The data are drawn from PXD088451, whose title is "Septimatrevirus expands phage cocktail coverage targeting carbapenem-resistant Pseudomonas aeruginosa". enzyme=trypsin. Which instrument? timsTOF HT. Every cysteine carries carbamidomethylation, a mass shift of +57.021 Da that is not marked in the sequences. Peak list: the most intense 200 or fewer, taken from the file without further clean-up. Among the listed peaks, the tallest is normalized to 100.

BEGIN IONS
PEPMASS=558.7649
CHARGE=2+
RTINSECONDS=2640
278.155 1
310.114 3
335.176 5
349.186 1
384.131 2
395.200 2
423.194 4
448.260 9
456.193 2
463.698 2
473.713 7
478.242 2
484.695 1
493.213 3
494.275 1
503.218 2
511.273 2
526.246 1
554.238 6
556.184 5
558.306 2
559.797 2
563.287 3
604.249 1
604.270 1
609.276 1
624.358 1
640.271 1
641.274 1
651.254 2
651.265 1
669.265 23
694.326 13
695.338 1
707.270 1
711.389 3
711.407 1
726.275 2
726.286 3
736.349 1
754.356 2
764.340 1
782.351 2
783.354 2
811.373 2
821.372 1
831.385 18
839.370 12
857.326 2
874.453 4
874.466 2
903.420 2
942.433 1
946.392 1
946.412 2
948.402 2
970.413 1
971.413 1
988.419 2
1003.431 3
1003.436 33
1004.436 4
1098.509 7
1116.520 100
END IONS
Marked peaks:
278.16	y2
310.11	internal-GDH
335.18	y3
384.13	internal-DHM
423.19	b4
448.26	y4
473.71	y8(2+)
493.21	y9-18(2+)
526.25	a5
554.24	b5
563.29	y5
641.27	a6
651.25	b6-18
669.27	b6
694.33	y6
754.36	a7
764.34	b7-18
782.35	b7
783.35	b7 13C
811.37	a8
821.37	b8-18
831.39	y7
839.37	b8
946.41	y8
970.41	b9
971.41	b9 13C
1003.44	y9
1004.44	y9 13C
1116.52	precursor
Suggested sequence: IGDHMDIGMK, probability 99%
Modifications: none | Explained intensity: 79% | Bond coverage: 9 of 9 | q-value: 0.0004